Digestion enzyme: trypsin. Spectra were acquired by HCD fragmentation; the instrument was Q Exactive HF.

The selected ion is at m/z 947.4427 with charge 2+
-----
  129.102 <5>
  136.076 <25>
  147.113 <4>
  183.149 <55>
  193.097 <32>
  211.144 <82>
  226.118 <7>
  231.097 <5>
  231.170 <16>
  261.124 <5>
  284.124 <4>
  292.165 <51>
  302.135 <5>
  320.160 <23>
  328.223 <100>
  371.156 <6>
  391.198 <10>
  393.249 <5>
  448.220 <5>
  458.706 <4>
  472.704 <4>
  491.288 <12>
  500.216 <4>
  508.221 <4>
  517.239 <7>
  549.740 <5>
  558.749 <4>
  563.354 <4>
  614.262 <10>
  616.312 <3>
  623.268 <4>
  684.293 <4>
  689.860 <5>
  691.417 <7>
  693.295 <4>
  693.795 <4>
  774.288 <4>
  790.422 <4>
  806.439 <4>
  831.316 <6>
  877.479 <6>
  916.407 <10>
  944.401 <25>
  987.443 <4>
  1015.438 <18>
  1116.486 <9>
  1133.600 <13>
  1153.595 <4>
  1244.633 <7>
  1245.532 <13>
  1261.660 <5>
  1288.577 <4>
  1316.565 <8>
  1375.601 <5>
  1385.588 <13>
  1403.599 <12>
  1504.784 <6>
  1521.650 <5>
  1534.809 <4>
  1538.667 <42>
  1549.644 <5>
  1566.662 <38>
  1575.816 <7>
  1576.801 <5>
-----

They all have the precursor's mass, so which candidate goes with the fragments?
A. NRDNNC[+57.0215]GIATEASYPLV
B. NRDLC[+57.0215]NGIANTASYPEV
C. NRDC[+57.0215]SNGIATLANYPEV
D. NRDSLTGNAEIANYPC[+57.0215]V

Best fit: A
Tally of matched b and y ions: 18 for A, 0 for B, 1 for C and 0 for D.

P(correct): 0.99
Ion assignments: 136.076 (Y immonium) | 183.149 (int PL-CO) | 211.144 (int PL) | 231.097 (int TE) | 231.170 (y2) | 261.124 (int YP) | 284.124 (int ATE-H2O) | 302.135 (int ATE) | 328.223 (y3) | 472.704 (b8^2) | 491.288 (y4) | 500.216 (b4) | 508.221 (b9^2) | 549.740 (b10-H2O^2) | 558.749 (b10^2) | 614.262 (b5) | 623.268 (b11^2) | 693.295 (b13-H2O^2) | 693.795 (b13-NH3^2) | 774.288 (b6) | 831.316 (b7) | 916.407 (a8) | 944.401 (b8) | 987.443 (a9) | 1015.438 (b9) | 1116.486 (b10) | 1245.532 (b11) | 1288.577 (a12) | 1316.565 (b12) | 1375.601 (a13) | 1385.588 (b13-H2O) | 1403.599 (b13) | 1538.667 (a14) | 1549.644 (b14-NH3) | 1566.662 (b14)